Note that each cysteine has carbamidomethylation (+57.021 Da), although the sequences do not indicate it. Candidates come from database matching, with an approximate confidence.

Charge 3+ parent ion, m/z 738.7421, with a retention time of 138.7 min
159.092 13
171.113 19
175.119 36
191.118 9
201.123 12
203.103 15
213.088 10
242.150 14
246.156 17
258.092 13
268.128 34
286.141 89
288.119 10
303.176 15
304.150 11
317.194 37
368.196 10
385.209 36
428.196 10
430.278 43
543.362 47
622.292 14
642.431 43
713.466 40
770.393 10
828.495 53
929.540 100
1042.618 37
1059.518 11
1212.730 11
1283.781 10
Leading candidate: TTTVPCGLTAGLLTDAVLIAAR
Reliability: 99%
Next best: -
PTMs: only the fixed ones; Formula: C96H168N26O31S; Calculated monoisotopic mass: 2213.2090 Da; Mass error: -2.0 ppm; Backbone bonds with an ion: 15 of 21; Source protein: N5-carboxyaminoimidazole ribonucleotide synthase (purK, A1B449); Residues: 213-234; Neutral mass: 2213.204 Da; Residues the ladder does not order: V4-T9
Fragment assignments:
175.119 y1
246.156 y2
317.194 y3
430.278 y4
543.362 y5
642.431 y6
713.466 y7
828.495 y8
929.540 y9
1042.618 y10
1212.730 y12
1283.781 y13
203.103 b2
304.150 b3
1059.518 b11
286.141 b3-H2O
385.209 b4-H2O
171.113 internal-GL
201.123 internal-TV
242.150 internal-AGL
258.092 internal-PC
288.119 internal-TDA
428.196 internal-PCGL

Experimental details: The origin of the sample is Paracoccus denitrificans PD1222. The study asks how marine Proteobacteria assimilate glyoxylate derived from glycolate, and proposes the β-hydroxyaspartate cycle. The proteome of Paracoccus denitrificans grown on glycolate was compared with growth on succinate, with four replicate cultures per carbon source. Protease used: trypsin. Analysis was carried out on Q Exactive.